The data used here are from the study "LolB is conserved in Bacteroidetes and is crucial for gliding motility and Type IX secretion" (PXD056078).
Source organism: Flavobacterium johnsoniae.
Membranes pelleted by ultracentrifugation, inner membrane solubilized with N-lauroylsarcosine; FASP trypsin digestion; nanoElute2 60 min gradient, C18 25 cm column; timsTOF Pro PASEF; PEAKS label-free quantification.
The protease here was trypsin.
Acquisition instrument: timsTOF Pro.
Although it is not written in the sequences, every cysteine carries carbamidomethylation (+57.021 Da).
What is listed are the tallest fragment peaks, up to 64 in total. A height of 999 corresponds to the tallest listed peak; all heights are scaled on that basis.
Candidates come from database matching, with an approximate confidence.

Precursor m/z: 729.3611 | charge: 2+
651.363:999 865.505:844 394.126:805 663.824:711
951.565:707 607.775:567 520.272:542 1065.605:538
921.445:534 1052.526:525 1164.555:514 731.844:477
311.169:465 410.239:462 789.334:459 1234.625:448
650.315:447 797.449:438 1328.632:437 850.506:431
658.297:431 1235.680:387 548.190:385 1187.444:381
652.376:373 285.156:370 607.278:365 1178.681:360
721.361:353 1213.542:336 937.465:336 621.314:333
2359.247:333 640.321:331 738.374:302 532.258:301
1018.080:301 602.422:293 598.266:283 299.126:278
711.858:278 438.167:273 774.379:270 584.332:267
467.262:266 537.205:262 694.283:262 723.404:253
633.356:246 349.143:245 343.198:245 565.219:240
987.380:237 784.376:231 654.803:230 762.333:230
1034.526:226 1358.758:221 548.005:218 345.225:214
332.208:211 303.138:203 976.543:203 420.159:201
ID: YDDAQTIYKDLL
Reliability: about even, 40%
Not ruled out: YDDAQTIYKDLI (about even, 40%); anything else (less likely, 20%)
These differ only by I and L, which have the same mass.
Measured neutral mass: 1456.708 Da
Identified fragments under the best match: 651.36 y5, 865.51 y7, 394.13 b3, 663.82 b11^2, 789.33 b7-18, 607.28 b10^2, 1213.54 b10, 598.27 b10-18^2, 633.36 y5-18, 343.20 int(QTI), 654.80 b11-18^2, 976.54 y8-17